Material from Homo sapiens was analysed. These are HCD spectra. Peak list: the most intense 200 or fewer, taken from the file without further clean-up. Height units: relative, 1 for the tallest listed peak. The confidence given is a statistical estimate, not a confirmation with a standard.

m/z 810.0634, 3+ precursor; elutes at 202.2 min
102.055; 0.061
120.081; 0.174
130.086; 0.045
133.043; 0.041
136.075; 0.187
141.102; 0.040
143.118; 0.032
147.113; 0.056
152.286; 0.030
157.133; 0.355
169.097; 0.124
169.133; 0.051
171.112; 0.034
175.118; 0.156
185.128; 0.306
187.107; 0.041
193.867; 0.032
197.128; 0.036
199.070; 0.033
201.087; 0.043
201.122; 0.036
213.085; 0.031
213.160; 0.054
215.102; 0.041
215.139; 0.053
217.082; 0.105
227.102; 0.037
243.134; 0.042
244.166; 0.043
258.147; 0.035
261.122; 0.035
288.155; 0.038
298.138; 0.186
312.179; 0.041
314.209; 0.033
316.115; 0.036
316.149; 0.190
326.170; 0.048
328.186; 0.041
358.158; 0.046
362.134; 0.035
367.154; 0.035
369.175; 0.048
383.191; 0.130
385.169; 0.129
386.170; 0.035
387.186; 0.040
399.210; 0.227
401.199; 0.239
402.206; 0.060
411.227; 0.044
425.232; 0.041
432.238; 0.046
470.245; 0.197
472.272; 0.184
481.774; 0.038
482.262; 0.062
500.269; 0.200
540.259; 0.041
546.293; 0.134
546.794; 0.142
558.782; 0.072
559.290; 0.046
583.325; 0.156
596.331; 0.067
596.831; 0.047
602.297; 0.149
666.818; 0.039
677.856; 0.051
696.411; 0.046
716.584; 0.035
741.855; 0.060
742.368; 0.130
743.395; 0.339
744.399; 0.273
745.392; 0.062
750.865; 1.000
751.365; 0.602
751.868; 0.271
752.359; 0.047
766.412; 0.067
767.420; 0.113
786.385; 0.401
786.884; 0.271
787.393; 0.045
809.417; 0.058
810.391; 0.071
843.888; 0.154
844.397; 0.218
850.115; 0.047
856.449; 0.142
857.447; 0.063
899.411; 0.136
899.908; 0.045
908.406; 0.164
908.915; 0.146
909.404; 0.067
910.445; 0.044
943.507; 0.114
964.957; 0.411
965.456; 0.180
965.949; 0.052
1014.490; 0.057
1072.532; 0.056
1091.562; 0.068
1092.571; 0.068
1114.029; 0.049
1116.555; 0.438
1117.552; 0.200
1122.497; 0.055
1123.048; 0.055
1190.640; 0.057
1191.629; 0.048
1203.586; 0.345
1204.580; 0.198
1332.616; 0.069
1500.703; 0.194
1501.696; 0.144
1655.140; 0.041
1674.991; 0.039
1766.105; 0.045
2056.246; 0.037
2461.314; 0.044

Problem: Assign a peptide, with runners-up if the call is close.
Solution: ALTDVLEDAPAESPYC[+57.0215]LLASHR (0.99)

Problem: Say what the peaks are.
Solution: y(1) at 175.118; y(2) at 312.179; y(3) at 399.210; y(4) at 470.245; y(5) at 583.325; y(6) at 696.411; y(7) at 856.449; y(9) at 1116.555; y(9) 2+ at 558.782; y(10) at 1203.586; y(10) 2+ at 602.297; y(11) at 1332.616; y(11) 2+ at 666.818; y(13) at 1500.703; y(13) 2+ at 750.865; y(14) 2+ at 786.385; y(15) 2+ at 843.888; y(16) 2+ at 908.406; y(17) 2+ at 964.957; y(18) 2+ at 1014.490; b(2) at 185.128; b(4) at 401.199; b(5) at 500.269; y(13)-H2O 2+ at 741.855; y(16)-H2O 2+ at 899.411; y(20)-NH3 2+ at 1114.029; b(4)-H2O at 383.191; b(5)-H2O at 482.262; b(9)-H2O at 910.445; a(2) at 157.133; a(5) at 472.272; int(AP-CO) at 141.102; int(AP) at 169.097; int(DV-CO) at 187.107; int(LT-H2O) at 197.128; int(TD-H2O) at 199.070; int(AE) at 201.087; int(VL) at 213.160; int(DV) at 215.102; int(LT) at 215.139; int(TD) at 217.082; int(LE) at 243.134; int(PY) at 261.122; int(PAE) at 298.138; int(EDA) at 316.115; int(TDV) at 316.149; int(DVL) at 328.186; int(LED) at 358.158; int(APAE) at 369.175; int(PAES) at 385.169; imm(E) at 102.055; imm(C(cam)) at 133.043; imm(Y) at 136.075; int(PAES) isotope at 386.170; b(4) isotope at 402.206; y(13) 2+ isotope at 751.365; y(13) 2+ 2nd isotope at 751.868; y(14) 2+ isotope at 786.884; y(14) 2+ 2nd isotope at 787.393; y(15) 2+ isotope at 844.397; y(7) isotope at 857.447; y(16)-H2O 2+ isotope at 899.908; y(16) 2+ isotope at 908.915; y(17) 2+ isotope at 965.456; y(17) 2+ 2nd isotope at 965.949; y(9) isotope at 1117.552; y(10) isotope at 1204.580; y(13) isotope at 1501.696

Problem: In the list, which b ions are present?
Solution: b2, b4 and b5.

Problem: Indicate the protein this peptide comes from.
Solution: Conserved oligomeric Golgi complex subunit 2 (COG2, Q14746), residues 400 to 421.